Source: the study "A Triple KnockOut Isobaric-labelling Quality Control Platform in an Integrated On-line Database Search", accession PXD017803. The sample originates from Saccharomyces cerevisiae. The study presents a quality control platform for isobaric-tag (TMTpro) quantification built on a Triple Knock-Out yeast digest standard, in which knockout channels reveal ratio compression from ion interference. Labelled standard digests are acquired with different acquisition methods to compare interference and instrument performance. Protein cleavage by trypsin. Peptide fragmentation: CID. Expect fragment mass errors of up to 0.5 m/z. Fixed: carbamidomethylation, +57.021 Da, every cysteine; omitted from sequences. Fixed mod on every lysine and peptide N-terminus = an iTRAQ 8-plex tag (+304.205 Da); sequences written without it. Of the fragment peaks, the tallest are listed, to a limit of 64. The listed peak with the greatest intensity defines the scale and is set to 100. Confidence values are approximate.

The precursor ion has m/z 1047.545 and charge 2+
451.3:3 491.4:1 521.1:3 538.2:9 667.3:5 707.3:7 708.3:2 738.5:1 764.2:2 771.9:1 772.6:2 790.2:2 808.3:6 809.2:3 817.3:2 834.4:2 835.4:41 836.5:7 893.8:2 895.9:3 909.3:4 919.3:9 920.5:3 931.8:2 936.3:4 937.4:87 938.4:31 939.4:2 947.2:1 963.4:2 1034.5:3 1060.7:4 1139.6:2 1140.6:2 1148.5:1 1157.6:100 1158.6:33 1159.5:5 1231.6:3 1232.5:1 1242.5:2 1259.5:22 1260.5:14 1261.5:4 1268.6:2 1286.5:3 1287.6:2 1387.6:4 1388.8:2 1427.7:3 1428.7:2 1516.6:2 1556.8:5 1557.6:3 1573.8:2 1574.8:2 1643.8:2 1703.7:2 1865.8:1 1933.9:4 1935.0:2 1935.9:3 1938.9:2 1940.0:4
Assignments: 451.3 y_1; 521.1 b_2; 538.2 y_2; 667.3 y_3; 707.3 b_4; 708.3 b_4 isotope; 790.2 b_5-H2O; 808.3 b_5; 809.2 b_5 isotope; 835.4 y_5; 836.5 y_5 isotope; 909.3 a_6; 919.3 b_6-H2O; 920.5 b_6-H2O isotope; 937.4 b_6; 938.4 b_6 isotope; 963.4 y_6; 1034.5 b_7; 1060.7 y_7; 1139.6 y_8-H2O; 1140.6 y_8-NH3; 1157.6 y_8; 1158.6 y_8 isotope; 1231.6 a_9; 1259.5 b_9; 1260.5 b_9 isotope; 1268.6 y_9-H2O; 1286.5 y_9; 1287.6 y_9 isotope; 1387.6 y_10; 1388.8 y_10 isotope; 1427.7 b_11; 1428.7 b_11 isotope; 1573.8 y_12; 1574.8 y_12 isotope
Candidate: SEGETEPPQPAESK, 99%
Modified residues: only the fixed ones | Chemical formula: C75[13C]14H144N22[15N]2O33 | Calculated monoisotopic mass: 2093.0738 Da | Bonds covered: 10 of 13 | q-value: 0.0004 | Taxon: Saccharomyces cerevisiae | Measured neutral mass: 2093.075 Da | Order not fixed by the main ion series: S1-E2, G3-E4, P10-A11